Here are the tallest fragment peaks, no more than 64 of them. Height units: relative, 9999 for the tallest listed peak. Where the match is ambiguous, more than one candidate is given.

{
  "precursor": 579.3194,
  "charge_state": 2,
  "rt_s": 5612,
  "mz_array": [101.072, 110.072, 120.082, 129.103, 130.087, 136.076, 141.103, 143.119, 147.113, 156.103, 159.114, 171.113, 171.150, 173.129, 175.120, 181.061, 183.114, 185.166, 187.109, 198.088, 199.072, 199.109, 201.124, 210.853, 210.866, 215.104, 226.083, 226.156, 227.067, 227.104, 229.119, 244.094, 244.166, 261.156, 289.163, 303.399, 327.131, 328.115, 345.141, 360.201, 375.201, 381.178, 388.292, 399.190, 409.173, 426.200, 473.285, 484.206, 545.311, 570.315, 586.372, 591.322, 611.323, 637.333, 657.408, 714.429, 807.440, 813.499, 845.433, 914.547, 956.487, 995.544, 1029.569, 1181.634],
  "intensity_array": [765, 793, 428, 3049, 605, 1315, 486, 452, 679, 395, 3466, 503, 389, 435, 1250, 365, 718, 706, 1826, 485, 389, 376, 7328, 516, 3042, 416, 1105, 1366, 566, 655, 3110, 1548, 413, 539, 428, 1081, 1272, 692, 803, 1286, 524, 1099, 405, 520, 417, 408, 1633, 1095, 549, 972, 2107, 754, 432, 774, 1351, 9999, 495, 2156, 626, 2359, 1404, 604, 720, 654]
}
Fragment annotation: 175.120 y(1) +R, 289.163 y(2) +N, 360.201 y(3) +A, 473.285 y(4) +L, 586.372 y(5) +L, 657.408 y(6) +A, 714.429 y(7) +G, 813.499 y(8) +V, 914.547 y(9) +T, 1029.569 y(10) +D, 244.094 b(2) +QD, 345.141 b(3) +T, 226.083 b(2)-H2O, 227.067 b(2)-NH3, 327.131 b(3)-H2O, 328.115 b(3)-NH3, 426.200 b(4)-H2O, 484.206 b(5)-NH3, 101.072 a(1), 570.315 prec-H2O++, 173.129 int(TV-CO), 183.114 int(TV-H2O), 201.124 int(TV)
Best match: QDTVGALLANR - secure
Molecular formula: C48H84N16O17; Monoisotopic mass: 1156.6200 Da; Residues the ladder does not order: none
Probable second peptide in the scan: DIVEVPKGYVYVNNK (3+, m/z 579.65): 147.113 y(1), 229.119 b(2), 261.156 y(2), 375.201 y(3), 637.333 y(5), 956.487 y(8), 1181.634 y(10)

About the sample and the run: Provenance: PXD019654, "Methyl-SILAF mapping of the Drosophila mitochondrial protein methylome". The origin of the sample is Drosophila melanogaster. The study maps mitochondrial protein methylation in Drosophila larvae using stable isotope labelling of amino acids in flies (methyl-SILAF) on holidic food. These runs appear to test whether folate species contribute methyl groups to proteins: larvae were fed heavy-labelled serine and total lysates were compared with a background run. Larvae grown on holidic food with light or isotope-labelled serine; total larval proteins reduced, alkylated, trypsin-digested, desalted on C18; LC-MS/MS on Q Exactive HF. Protein digestion was performed with trypsin. These are HCD spectra.